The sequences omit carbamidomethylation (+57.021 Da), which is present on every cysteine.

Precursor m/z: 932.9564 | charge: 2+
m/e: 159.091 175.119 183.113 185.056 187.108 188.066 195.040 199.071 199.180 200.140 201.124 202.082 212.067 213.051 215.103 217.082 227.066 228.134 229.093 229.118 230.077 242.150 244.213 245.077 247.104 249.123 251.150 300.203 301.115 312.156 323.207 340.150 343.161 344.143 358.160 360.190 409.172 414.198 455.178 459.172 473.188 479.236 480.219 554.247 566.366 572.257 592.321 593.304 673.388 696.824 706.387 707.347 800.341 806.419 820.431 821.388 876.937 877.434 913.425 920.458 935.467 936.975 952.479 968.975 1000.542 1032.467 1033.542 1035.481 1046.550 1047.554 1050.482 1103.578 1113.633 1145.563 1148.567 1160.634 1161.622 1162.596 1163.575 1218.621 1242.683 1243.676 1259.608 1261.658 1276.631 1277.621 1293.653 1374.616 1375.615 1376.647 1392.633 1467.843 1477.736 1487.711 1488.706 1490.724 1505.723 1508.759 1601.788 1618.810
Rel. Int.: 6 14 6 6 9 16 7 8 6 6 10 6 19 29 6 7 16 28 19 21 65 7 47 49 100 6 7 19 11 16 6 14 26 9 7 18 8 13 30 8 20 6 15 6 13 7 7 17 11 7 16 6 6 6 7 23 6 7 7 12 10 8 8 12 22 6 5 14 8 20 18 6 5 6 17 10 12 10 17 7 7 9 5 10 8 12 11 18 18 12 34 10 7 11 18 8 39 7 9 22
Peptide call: EDIDVNNIHLNDLINN (99%)
Mods: none; Elemental formula: C78H125N23O30; Share of listed intensity explained: 59%; Bonds covered: 12 of 15; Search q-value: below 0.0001
Explained peaks:
int DV-CO 187.11
int NI-CO 200.14
int DI-CO 201.12
int DV 215.10
a2 217.08
b2-H2O 227.07
int NI 228.13
y2-H2O 229.09
int DI 229.12
y2-NH3 230.08
b2 245.08
y2 247.10
int IH 251.15
b3-H2O 340.15
y3-NH3 343.16
int DID 344.14
b3 358.16
y3 360.19
b4-H2O 455.18
b4 473.19
int NNIH 479.24
int HLND 480.22
b5-H2O 554.25
b5 572.26
b12++ 696.82
b7 800.34
b8 913.43
y8-NH3 935.47
y8 952.48
b9-H2O 1032.47
y9-H2O 1047.55
b9 1050.48
b10-H2O 1145.56
b10 1163.58
b11-H2O 1259.61
y11-NH3 1276.63
b11 1277.62
y11 1293.65
b12-H2O 1374.62
b12-NH3 1375.62
b12 1392.63
a13 1477.74
b13-H2O 1487.71
b13-NH3 1488.71
y13-NH3 1490.72
b13 1505.72
b14-NH3 1601.79
b14 1618.81

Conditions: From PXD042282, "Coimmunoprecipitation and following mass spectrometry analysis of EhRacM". This sample is of Entamoeba histolytica HM-1:IMSS origin. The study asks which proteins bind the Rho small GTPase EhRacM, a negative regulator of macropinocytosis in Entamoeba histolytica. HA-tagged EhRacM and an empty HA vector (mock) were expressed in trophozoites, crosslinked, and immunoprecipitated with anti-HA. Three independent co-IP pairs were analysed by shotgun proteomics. The sample: strain: HM-1:IMSS; material: trophozoites; genotype: empty vector (pEhEx-HA mock); treatment: DSP crosslinking; medium: BIS medium; extract: anti-HA co-immunoprecipitation eluate. Peptides were produced with trypsin as the protease. The spectra were recorded on Orbitrap Fusion Lumos.